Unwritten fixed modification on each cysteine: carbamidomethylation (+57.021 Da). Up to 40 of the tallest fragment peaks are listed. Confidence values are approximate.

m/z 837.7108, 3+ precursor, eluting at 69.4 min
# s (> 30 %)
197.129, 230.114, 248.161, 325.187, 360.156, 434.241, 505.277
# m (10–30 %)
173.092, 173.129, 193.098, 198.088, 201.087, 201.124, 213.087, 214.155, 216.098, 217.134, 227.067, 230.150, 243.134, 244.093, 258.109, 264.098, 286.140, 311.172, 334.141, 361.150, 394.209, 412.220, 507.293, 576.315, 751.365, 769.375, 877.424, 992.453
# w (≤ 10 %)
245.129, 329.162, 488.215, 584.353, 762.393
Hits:
#1 (carb)-GYPVQSIEDPFDQDDWAAWTK (confidence 0.40)
Precursor neutral mass: 2510.111 Da
Fragment matches: y2-H2O+ at 230.15, y2+ at 248.16, b2+ at 264.10, internal-PVQ at 325.19, internal-WAA at 329.16, internal-DPF at 360.16, b3+ at 361.15, internal-PVQS at 412.22, y3+ at 434.24, y8-NH3++ at 488.22, y4+ at 505.28, y5+ at 576.32, y6+ at 762.39, y7+ at 877.42, y8+ at 992.45

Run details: Proteolytic enzyme: trypsin. MS2 spectra: HCD, acquired on Q Exactive.